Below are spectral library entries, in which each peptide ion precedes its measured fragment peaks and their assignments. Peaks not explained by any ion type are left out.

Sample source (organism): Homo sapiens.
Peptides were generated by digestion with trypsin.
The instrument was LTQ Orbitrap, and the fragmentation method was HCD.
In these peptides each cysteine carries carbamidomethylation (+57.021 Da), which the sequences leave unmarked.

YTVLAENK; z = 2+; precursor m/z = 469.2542
129.103 100 y1-H2O
130.087 51 y1-NH3
136.076 99 imm Y
147.113 41 y1
237.124 43 a2
247.108 23 b2-H2O
261.154 24 y2
265.120 13 b2
346.177 10 b3-H2O
372.189 11 y3-H2O
461.236 27 y4
574.326 30 y5
673.395 30 y6
774.433 14 y7
P(correct): 0.99

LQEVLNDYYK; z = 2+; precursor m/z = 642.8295
129.102 89 y1-H2O
130.087 35 y1-NH3
136.076 75 imm Y
147.113 67 y1
225.124 44 b2-NH3
242.150 71 b2
310.178 19 y2
343.162 16 int. LND
371.195 25 b3
473.239 23 y3
577.284 27 y9-H2O²⁺
588.276 16 y4
702.309 41 y5
815.390 57 y6
914.459 40 y7
1025.488 21 y8-H2O
1043.508 100 y8
1154.541 31 y9-NH3
P(correct): 0.99